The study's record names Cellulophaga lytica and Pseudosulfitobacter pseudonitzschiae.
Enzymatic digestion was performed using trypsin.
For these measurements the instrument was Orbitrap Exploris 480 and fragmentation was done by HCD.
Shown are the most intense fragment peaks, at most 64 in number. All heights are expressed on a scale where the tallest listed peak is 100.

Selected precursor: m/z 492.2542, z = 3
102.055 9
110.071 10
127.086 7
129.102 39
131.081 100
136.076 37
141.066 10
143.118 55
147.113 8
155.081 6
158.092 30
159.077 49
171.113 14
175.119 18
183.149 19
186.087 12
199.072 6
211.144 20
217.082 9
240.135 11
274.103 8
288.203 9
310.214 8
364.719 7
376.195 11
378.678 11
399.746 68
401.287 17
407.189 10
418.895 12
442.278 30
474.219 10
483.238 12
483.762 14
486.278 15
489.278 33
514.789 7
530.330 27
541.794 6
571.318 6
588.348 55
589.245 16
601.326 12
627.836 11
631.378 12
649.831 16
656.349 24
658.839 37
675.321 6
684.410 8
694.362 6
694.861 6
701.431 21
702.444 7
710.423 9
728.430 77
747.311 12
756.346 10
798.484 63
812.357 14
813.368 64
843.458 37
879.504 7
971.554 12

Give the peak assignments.
  102.055 imm E
  131.081 a2
  141.066 b2-H2O
  158.092 y1-NH3
  159.077 b2
  175.119 y1
  274.103 b3
  288.203 y2
  364.719 y6^2
  401.287 y3
  474.219 DTEK internal
  486.278 y8^2
  530.330 y4
  541.794 y9-H2O^2
  601.326 y10^2
  631.378 y5
  649.831 y11-H2O^2
  658.839 y11^2
  694.362 y12^2
  694.861 y12^2 13C
  710.423 y6-H2O
  728.430 y6
  747.311 b7
  843.458 y7
  971.554 y8

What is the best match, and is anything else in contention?
1. SADTEKDPTEILR [99%]
Probable second peptide in the scan: NAPLVLSNR [z=2] - b2 186.087, y3 376.195, y4 489.278, y5 588.348, y6 701.431, y7 798.484